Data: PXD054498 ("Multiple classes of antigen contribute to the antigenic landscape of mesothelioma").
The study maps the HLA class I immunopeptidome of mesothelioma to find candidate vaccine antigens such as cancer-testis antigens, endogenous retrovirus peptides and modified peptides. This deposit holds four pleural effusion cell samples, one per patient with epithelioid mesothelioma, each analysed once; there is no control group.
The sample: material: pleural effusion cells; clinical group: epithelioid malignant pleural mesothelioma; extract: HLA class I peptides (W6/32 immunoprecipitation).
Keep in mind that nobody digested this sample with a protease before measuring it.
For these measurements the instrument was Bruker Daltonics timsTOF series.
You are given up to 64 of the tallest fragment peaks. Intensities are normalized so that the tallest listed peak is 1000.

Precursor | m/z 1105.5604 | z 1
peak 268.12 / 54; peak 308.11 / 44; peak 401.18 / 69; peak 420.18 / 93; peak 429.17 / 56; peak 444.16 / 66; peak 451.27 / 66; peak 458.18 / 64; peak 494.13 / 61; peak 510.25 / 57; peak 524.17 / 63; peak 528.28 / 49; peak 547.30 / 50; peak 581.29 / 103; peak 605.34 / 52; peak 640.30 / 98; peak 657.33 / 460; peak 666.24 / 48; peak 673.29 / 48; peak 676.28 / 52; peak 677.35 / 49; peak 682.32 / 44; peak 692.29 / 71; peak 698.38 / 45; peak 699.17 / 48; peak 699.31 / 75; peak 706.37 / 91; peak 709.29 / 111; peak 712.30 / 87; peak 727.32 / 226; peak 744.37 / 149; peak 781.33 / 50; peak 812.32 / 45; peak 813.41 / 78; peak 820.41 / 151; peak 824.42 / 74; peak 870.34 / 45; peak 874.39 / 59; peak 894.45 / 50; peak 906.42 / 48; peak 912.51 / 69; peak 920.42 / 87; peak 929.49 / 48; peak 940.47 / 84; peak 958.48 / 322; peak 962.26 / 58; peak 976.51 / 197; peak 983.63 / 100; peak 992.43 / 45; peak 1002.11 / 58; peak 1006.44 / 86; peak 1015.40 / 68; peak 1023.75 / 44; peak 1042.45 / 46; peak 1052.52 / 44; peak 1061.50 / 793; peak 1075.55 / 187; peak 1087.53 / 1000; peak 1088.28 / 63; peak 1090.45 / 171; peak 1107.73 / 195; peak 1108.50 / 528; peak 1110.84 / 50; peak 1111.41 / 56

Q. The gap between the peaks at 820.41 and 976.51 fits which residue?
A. The interval measures 156.10 and matches arginine (R), residue mass 156.10.

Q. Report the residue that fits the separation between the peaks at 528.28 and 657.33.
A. The gap equals 129.05 and corresponds to glutamate (E), which has a residue mass of 129.04.

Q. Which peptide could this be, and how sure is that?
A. ERNKESPVF, 0.99

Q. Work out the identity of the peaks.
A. 1087.53 p-H2O; 657.33 b5; 976.51 y8; 820.41 y7; 744.37 b6; 640.30 b5-NH3; 706.37 y6; 940.47 b8; 528.28 b4

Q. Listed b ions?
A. b4, b5, b6 and b8.

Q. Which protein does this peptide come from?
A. Heme oxygenase 1 (HMOX1, P09601), residues 66 to 74.

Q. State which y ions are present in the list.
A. y6, y7 and y8.

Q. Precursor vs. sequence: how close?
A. Calculated m/z: 1105.5636; error: -2.9 ppm.